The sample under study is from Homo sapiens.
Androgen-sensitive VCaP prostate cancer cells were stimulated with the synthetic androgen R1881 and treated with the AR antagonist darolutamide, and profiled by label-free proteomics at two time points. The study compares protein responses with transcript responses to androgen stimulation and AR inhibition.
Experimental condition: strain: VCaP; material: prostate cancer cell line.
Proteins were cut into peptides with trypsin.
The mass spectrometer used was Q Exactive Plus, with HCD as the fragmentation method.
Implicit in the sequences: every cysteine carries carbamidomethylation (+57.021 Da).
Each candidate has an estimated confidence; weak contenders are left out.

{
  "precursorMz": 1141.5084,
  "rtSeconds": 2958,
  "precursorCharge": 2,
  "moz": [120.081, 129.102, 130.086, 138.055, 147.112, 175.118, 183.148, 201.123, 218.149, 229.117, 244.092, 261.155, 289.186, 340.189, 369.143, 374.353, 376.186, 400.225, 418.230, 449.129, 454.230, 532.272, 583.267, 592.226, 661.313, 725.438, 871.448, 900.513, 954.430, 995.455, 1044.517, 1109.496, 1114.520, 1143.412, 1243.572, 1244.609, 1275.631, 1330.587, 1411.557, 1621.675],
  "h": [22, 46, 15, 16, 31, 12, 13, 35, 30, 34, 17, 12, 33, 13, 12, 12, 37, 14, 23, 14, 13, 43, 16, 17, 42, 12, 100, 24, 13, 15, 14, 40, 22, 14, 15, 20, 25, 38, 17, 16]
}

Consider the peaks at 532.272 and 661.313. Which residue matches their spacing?
Peak-to-peak difference 129.041; matches glutamate (E), residue mass 129.043.

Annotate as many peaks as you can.
- 147.112: y1 +K
- 218.149: y2 +A
- 289.186: y3 +A
- 418.230: y4 +E
- 532.272: y5 +N
- 661.313: y6 +E
- 871.448: y8 +PI
- 1114.520: y10 +NE
- 1243.572: y11 +E
- 1330.587: y12 +S
- 229.117: b2 +DI
- 376.186: b3 +F
- 1411.557: b12
- 1621.675: b14 +PI
- 129.102: y1-H2O
- 130.086: y1-NH3
- 201.123: a2
- 244.092: EN internal
- 449.129: AM[Oxidation]DD internal
- 454.230: NEPI internal
- 583.267: PIENE internal
- 120.081: Imm-F

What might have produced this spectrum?
DIFAM[Oxidation]DDKSENEPIENEAAK - 0.99

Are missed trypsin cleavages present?
1, after K8.

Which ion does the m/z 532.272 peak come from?
The ion y5 gives the peak at m/z 532.272; it corresponds to the last 5 residues (NEAAK), charge 1+.